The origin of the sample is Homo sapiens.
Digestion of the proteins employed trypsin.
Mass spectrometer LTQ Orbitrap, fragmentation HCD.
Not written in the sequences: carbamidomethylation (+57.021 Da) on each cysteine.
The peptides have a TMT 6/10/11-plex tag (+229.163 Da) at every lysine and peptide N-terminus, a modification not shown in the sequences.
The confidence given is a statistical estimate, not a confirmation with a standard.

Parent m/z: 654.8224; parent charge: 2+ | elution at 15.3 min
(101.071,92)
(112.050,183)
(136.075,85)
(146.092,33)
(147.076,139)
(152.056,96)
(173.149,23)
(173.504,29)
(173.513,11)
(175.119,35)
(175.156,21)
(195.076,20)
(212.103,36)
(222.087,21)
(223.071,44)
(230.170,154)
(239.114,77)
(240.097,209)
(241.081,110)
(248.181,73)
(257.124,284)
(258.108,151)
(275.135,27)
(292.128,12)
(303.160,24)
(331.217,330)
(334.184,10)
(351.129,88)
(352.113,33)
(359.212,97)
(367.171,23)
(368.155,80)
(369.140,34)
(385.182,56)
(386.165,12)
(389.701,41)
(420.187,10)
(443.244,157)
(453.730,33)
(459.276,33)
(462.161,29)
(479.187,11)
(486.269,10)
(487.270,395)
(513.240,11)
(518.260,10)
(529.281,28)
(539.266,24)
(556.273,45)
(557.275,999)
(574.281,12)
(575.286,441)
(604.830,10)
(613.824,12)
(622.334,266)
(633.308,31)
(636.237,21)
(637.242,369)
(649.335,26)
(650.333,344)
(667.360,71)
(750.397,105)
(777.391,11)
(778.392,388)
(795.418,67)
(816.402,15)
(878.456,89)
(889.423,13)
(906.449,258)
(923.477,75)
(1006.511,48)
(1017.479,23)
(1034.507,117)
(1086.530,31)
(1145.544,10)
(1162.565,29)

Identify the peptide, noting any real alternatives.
{"EQYQQQQQ": "99%"}

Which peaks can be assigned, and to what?
b2 = 487.27, b4 = 778.39, b3 = 650.33, a1 = 331.22, y2-H2O = 257.12, a3 = 622.33, b5 = 906.45, whole tag = 230.17, y2-NH3 = 258.11, y1 = 147.08, b6 = 1034.51, a4 = 750.40, b1 = 359.21, imm(Q) = 101.07, a5 = 878.46, imm(Y) = 136.08, y3-H2O = 385.18, a6 = 1006.51, a2 = 459.28, b3-NH3 = 633.31, b7 = 1162.57, y2 = 275.14, b6-NH3 = 1017.48, b5-NH3 = 889.42, y3-NH3 = 386.17, y4-H2O = 513.24, int. QYQ = 420.19, b7-NH3 = 1145.54

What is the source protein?
Heterogeneous nuclear ribonucleoprotein D0 (HNRNPD, Q14103), residues 261 to 268.

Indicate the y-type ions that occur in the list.
y1 and y2.

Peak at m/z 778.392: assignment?
The ion b4 gives the peak at m/z 778.392; it corresponds to the first 4 residues (EQYQ), charge 1+.